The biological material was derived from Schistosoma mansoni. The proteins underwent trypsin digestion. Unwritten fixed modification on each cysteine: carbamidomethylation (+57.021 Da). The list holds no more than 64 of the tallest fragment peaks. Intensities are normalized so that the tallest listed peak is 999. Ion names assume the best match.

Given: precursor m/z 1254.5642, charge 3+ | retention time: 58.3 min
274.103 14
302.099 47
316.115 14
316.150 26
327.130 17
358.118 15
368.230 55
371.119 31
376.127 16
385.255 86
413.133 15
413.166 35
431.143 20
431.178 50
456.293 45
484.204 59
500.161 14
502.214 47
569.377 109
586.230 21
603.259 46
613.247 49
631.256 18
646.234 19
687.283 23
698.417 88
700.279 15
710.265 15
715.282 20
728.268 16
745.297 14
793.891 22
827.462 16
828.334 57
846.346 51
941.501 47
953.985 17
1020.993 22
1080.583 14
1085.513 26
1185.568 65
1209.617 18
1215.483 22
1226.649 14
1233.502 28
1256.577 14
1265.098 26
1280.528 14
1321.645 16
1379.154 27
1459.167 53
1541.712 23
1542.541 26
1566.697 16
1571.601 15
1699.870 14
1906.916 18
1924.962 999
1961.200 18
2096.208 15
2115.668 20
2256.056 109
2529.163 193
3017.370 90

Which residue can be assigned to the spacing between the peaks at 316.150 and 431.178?
Gap: 115.028 | Match: aspartate (D) | Residue mass: 115.027

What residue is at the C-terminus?
Arginine, symbol R.

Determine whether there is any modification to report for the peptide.
No, nothing to report.

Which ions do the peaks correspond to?
385.255 (y3+), 456.293 (y4+), 569.377 (y5+), 698.417 (y6+), 827.462 (y7+), 941.501 (y8+), 1226.649 (y10+), 1924.962 (y16+), 2256.056 (y19+), 2529.163 (y21+), 1265.098 (y21++), 1321.645 (y22++), 3017.370 (y25+), 316.150 (b3+), 431.178 (b4+), 502.214 (b5+), 631.256 (b6+), 745.297 (b7+), 846.346 (b8+), 1233.502 (b11+), 368.230 (y3-NH3+), 1080.583 (y9-NH3+), 1209.617 (y10-NH3+), 953.985 (y16-H2O++), 1256.577 (y21-NH3++), 413.166 (b4-H2O+), 484.204 (b5-H2O+), 613.247 (b6-H2O+), 728.268 (b7-NH3+), 828.334 (b8-H2O+), 1215.483 (b11-H2O+), 603.259 (a6+), 302.099 (internal-DDA), 316.115 (internal-DAE), 358.118 (internal-NTC-H2O), 376.127 (internal-NTC), 431.143 (internal-DDAE)

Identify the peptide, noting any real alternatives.
1. SLDDAENTCNLCLSEDPELTEEERNEELAPIR (confident)